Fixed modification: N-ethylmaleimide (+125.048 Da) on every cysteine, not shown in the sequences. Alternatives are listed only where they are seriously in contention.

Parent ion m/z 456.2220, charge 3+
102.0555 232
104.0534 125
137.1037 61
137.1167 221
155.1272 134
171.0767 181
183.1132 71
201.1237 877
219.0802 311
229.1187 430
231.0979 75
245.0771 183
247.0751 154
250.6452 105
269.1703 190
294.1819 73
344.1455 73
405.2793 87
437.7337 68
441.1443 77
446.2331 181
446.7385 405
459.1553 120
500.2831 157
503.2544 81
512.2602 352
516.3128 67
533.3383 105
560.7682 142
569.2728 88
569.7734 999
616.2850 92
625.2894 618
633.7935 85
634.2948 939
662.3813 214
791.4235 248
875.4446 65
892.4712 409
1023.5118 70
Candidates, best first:
  VEDMTEEQK(+8)NK(+8)	confident
PTMs: a heavy SILAC label on K9 and a heavy SILAC label on K11
Mass error: +1.8 ppm
Cleavages seen: 10 of 10
Species: Drosophila melanogaster
Observed mass: 1365.644 Da
Marked peaks:
102.0555 232 imm E
104.0534 125 imm M
137.1037 61 ?
137.1167 221 y1-H2O+
155.1272 134 y1+
171.0767 181 ?
183.1132 71 ?
201.1237 877 a2+
219.0802 311 int. DM-CO
229.1187 430 b2+
231.0979 75 int. TE
245.0771 183 int. ED
247.0751 154 int. DM
250.6452 105 ?
269.1703 190 y2+
294.1819 73 ?
344.1455 73 b3+
405.2793 87 y3+
437.7337 68 y7-H2O++
441.1443 77 ?
446.2331 181 ?
446.7385 405 y7++
459.1553 120 ?
500.2831 157 ?
503.2544 81 y8-H2O++
512.2602 352 y8++
516.3128 67 y4-NH3+
533.3383 105 y4+
560.7682 142 y9-H2O++
569.2728 88 ?
569.7734 999 y9++
616.2850 92 ?
625.2894 618 y10-H2O++
633.7935 85 ?
634.2948 939 y10++
662.3813 214 y5+
791.4235 248 y6+
875.4446 65 y7-NH3+
892.4712 409 y7+
1023.5118 70 y8+

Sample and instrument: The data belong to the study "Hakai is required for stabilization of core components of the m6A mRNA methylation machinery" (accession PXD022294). Sample source (organism): Drosophila melanogaster. Experimental condition: strain: S2R+; material: cells; silac mix: Hakai knockdown (heavy) vs lacZ control knockdown (light), forward. Peptides were produced with trypsin as the protease. MS/MS on Q Exactive Plus, fragmentation by HCD.